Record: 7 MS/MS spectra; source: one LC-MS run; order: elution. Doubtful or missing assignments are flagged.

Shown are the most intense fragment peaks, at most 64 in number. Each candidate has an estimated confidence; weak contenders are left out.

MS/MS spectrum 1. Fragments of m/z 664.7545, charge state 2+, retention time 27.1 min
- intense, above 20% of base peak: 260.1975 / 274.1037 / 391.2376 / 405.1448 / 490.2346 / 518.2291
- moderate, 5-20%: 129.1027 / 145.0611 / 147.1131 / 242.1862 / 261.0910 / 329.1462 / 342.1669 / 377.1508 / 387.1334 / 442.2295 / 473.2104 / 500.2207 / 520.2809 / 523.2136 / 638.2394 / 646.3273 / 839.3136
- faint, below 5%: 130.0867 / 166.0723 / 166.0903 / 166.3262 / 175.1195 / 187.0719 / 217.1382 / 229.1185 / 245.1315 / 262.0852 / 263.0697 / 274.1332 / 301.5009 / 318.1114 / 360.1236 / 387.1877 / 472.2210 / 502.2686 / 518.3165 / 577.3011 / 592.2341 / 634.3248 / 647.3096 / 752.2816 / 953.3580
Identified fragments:
  175.1195 y1
  229.1185 b2
  523.2136 y4
  638.2394 y5
  752.2816 y6
  839.3136 y7
  953.3580 y8
Best candidate: IDM(+15.99)NSNN(+0.98)GC(+57.02)MR
Reliability: very likely
Competing matches: none
Molecular formula: C48H81N17O21S3
Calculated monoisotopic mass: 1327.4955 Da
Precursor error: -0.8 ppm
Backbone bonds with an ion: 7 of 10
Stretches of unproven order: I1-D2, G8-M10

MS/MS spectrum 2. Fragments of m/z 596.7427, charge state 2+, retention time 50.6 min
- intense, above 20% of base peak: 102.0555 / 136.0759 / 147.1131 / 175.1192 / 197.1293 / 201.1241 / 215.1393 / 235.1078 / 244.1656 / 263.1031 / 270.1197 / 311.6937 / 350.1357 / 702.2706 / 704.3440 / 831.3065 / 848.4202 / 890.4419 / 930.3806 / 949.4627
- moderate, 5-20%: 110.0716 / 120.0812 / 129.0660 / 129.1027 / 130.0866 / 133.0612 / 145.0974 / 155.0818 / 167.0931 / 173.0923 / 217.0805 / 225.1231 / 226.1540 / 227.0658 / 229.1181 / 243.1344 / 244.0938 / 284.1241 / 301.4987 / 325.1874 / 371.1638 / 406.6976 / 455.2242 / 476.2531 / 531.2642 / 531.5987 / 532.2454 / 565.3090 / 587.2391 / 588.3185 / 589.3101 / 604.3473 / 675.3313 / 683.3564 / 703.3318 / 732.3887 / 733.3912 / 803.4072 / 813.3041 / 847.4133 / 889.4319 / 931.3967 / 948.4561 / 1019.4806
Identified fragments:
  102.0555 E immonium
  110.0716 H immonium
  120.0812 F immonium
  235.1078 a2
  263.1031 b2
  270.1197 y2
  371.1638 y3
  587.2391 y5
  702.2706 y6
  813.3041 y7-18
  831.3065 y7
  930.3806 y8
Best candidate: DFVEDDTTH(+57.02)G
Reliability: likely
Competing matches: none

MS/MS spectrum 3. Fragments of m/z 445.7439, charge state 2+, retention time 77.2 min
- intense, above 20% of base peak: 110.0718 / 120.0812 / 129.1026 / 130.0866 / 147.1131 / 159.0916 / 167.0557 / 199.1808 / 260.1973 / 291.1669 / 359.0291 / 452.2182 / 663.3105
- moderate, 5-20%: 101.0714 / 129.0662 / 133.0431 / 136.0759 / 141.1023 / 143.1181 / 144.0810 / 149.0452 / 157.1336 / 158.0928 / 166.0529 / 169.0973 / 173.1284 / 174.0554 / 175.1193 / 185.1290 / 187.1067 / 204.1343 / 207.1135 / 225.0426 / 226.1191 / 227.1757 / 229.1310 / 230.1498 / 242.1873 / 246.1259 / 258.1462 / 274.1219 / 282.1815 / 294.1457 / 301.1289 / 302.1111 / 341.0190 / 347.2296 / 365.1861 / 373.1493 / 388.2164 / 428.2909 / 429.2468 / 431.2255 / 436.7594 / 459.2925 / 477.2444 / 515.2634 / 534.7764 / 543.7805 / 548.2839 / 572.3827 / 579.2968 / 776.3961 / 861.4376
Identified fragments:
  129.1026 y1-18
  130.0866 y1-17
  147.1131 y1
  159.0916 W immonium
  187.1067 y2-17
  199.1808 a2
  204.1343 y2
  227.1757 b2
  291.1669 y3
  373.1493 int DAW
  477.2444 y4
  548.2839 y5
  663.3105 y6
  776.3961 y7
Best candidate: LIDAWSGK via the M+1 peak
Reliability: near certain
Competing matches: none
Molecular formula: C41H64N10O12
Calculated monoisotopic mass: 888.4705 Da
Backbone bonds with an ion: 7 of 7
Stretches of unproven order: none

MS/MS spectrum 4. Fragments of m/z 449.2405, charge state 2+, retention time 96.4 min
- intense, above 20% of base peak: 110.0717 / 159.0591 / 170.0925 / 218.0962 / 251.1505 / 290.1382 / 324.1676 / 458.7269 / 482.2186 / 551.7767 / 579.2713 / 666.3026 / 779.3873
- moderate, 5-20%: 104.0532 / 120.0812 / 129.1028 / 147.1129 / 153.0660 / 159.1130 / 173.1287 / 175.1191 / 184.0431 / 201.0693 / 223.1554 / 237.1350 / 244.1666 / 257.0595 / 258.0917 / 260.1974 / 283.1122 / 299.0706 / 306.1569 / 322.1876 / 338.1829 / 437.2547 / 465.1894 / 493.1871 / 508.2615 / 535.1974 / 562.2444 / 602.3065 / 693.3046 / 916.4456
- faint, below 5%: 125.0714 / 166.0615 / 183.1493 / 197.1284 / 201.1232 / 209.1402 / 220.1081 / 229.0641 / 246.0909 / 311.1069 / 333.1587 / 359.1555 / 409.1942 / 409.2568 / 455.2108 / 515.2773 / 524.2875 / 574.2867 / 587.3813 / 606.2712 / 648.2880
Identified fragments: none
Best candidate: unidentified

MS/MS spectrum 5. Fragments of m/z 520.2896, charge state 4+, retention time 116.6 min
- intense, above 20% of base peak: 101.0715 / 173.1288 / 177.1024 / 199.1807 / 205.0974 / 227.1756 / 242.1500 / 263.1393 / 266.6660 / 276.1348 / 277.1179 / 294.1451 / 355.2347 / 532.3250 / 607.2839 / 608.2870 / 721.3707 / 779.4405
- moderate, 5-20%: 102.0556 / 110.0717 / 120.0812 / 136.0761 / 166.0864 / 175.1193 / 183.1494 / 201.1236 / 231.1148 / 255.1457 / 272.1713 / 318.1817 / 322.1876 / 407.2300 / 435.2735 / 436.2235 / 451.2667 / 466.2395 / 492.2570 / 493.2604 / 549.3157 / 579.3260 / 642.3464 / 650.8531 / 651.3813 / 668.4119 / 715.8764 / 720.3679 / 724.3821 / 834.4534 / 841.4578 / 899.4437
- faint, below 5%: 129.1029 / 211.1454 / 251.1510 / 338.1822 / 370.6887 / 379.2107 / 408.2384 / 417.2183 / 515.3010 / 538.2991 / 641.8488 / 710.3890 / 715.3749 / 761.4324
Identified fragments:
  101.0715 Q immonium
  102.0556 E immonium
  110.0717 H immonium
  120.0812 F immonium
  175.1193 y1
  266.6660 y4(2+)
  322.1876 y2
  435.2735 y3
  515.3010 y4-17
  532.3250 y4
  549.3157 b5
  650.8531 b12-18(2+)
  715.3749 b13-18(2+)
  715.8764 b13-18(2+)+i
  724.3821 b13(2+)
Best candidate: VAQHLPLK(+57.02)EGSTEVPLFR
Reliability: long shot
Competing matches: none

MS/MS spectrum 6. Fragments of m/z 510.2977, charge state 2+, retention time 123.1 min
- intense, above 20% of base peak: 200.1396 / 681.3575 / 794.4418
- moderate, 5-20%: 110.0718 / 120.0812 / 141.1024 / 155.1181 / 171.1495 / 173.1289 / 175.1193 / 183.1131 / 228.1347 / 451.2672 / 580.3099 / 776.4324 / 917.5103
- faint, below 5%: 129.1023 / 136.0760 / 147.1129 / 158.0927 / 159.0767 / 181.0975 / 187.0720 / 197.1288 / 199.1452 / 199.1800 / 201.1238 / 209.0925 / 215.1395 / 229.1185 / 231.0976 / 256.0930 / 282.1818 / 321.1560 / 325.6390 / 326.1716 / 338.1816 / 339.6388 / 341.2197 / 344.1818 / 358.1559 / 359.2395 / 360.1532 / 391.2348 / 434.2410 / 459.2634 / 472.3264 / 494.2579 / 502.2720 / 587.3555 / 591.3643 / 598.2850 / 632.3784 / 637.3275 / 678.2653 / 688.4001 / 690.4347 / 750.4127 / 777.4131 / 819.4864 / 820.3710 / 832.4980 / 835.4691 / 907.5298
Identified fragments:
  120.0812 F immonium
  158.0927 y1-17
  173.1289 a2
  175.1193 y1
  183.1131 b2-18
  201.1238 b2
  451.2672 y8-17(2+)
  591.3643 y5
  690.4347 y6
  819.4864 y7
Best candidate: TVEVFGVIR
Reliability: toss-up
Competing matches: none

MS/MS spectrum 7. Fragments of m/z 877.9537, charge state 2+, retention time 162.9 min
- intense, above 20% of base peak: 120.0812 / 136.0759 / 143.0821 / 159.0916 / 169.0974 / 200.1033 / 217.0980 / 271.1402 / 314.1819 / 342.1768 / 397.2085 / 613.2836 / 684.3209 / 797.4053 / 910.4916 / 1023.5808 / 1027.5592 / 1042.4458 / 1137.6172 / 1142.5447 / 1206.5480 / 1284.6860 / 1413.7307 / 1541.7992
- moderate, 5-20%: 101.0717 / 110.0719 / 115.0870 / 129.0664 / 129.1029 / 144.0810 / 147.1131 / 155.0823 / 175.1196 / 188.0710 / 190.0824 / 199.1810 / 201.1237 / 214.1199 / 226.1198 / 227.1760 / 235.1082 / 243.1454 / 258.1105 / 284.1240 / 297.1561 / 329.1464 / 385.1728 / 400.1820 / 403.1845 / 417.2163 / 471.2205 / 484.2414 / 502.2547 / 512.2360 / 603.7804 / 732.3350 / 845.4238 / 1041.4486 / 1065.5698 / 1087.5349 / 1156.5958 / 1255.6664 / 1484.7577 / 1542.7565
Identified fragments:
  101.0717 int AG-28
  115.0870 a2
  120.0812 F immonium
  129.0664 int AG
  129.1029 y1-18
  136.0759 Y immonium
  143.0821 b2
  147.1131 y1
  199.1810 int IL-28
  200.1033 int AAG
  214.1199 b3
  227.1760 int IL
  243.1454 a4
  258.1105 int GAE
  271.1402 b4
  314.1819 a5
  329.1464 int AGAE
  342.1768 b5
  397.2085 y3
  471.2205 b6
  512.2360 y4
  613.2836 y5
  684.3209 y6
  732.3350 b8
  797.4053 y7
  845.4238 b9
  910.4916 y8
  1023.5808 y9
  1137.6172 y10
  1284.6860 y11
  1413.7307 y12
  1484.7577 y13
  1541.7992 y14
Best candidate: AAAGAEFNILLATDSYK
Reliability: near certain
Competing matches: none
Molecular formula: C79H123N19O26
Calculated monoisotopic mass: 1753.8887 Da
Precursor error: +2.4 ppm
Backbone bonds with an ion: 14 of 16
Termini: one end was not made by the enzyme
Stretches of unproven order: S15-Y16

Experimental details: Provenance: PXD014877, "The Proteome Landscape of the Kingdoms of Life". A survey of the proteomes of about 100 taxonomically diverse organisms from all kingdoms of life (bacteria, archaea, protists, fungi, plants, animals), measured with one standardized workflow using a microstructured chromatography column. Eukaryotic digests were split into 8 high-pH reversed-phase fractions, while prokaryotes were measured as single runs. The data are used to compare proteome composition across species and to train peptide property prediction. Conditions of this sample: organism: Gallus gallus; fraction: high-pH fraction 7. Digestion: trypsin. Fragmentation: HCD; instrument: Q Exactive.